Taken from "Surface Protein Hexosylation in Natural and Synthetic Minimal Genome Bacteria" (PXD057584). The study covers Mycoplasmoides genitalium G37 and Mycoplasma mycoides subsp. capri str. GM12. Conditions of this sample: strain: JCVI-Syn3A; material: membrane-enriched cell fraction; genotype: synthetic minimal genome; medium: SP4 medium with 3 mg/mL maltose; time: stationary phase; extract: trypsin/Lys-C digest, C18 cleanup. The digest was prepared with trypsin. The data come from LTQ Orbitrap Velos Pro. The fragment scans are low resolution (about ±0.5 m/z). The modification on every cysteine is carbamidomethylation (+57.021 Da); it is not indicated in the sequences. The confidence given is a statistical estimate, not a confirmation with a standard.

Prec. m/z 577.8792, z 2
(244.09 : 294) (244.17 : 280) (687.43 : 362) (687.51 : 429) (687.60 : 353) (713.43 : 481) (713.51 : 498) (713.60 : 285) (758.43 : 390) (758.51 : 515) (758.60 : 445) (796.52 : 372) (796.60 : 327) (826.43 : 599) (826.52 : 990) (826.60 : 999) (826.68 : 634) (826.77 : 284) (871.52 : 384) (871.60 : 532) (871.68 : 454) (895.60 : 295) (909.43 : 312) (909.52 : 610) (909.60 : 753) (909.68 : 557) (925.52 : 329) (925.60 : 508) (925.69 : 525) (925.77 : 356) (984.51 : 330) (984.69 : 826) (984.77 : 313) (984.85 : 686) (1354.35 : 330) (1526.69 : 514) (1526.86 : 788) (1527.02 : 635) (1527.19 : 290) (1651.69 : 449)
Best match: AVIIASNLLLK
P(correct): 90%
Alternative assignments: none
PTMs: none
Elemental formula: C54H99N13O14
Mass error: +0.3 ppm
Bonds covered: 5 of 10
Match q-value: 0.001
From protein: Alanine dehydrogenase (ald, A0AAE2JTL9)
Neutral mass: 1153.744 Da
Order taken from the database: A1-V2, S6-L9, L10-K11
Assigned peaks: [(687.51, "y6"), (758.51, "y7"), (871.60, "y8"), (984.69, "y9"), (895.60, "b9")]